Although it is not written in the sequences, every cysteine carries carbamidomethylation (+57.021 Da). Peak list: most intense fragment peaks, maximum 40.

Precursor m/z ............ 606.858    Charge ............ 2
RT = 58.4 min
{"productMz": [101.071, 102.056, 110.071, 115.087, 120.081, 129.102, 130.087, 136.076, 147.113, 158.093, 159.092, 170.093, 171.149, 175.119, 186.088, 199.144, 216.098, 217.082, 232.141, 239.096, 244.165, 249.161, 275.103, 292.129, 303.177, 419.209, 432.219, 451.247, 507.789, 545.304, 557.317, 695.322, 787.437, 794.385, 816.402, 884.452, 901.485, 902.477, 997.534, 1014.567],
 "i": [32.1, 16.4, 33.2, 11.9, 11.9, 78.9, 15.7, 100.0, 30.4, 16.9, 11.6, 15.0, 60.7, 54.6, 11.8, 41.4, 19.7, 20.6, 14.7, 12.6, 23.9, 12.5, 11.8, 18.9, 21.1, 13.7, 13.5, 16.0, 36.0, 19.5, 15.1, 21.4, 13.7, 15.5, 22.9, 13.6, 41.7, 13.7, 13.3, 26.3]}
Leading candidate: VVINNKLEQR, 99%
Modified residues: none
Elemental formula: C52H93N17O16
Bond coverage: 8 of 9
Source protein: ATP-dependent RNA helicase DHX29 (DHX29, Q7Z478)
Location: 88-97
Organism: Homo sapiens
Precursor neutral mass: 1211.701 Da
Stretches of unproven order: N5-K6
Peak identities:
- immonium Q, 101.071
- immonium E, 102.056
- y1-NH3, 158.093
- a2, 171.149
- y1, 175.119
- b2, 199.144
- y2, 303.177
- y3, 432.219
- y7^2, 451.247
- y8^2, 507.789
- y4, 545.304
- y9^2, 557.317
- y6, 787.437
- y7-NH3, 884.452
- y7, 901.485
- y8-NH3, 997.534
- y8, 1014.567

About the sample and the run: Taxon: Homo sapiens. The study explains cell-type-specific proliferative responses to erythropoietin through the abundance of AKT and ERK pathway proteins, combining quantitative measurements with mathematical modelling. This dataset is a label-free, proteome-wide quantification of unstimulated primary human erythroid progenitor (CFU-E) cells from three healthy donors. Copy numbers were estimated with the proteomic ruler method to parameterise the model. Sample conditions: strain: primary erythroid progenitor (CFU-E) cells; material: whole cell lysate; clinical group: healthy donor; treatment: unstimulated, growth factor deprived; method: label-free LC-MS/MS, Q Exactive. Digestion: trypsin. How were the ions fragmented? By HCD.